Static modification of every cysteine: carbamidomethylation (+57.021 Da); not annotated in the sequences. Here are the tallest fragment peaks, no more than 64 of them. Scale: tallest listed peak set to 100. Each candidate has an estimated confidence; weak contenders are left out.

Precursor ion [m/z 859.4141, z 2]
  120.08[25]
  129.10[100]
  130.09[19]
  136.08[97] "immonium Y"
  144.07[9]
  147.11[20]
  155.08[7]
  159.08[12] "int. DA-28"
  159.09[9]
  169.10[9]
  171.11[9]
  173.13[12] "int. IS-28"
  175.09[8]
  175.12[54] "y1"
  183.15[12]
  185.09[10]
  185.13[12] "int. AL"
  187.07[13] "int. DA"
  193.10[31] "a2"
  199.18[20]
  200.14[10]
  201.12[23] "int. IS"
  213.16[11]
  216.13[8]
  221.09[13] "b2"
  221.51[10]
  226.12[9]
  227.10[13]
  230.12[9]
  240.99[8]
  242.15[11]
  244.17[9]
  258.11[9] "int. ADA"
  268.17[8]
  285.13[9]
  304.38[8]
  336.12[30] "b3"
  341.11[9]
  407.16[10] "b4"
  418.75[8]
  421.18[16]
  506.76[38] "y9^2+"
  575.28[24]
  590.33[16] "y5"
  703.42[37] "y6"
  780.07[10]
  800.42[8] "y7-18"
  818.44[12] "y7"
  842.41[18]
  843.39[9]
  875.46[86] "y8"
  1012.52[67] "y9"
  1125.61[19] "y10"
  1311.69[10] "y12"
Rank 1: GYDADALHGDISQSLR
Confidence: 0.99
Modifications: none | Theoretical neutral mass: 1716.8067 Da | Precursor error: +4.0 ppm | Measured neutral mass: 1716.814 Da

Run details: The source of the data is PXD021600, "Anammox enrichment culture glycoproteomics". The study covers Candidatus Kuenenia stuttgartensis and Candidatus Brocadia sapporoensis. The sample: material: enrichment culture biomass. Protein cleavage by trypsin. Instrument: Q Exactive, HCD.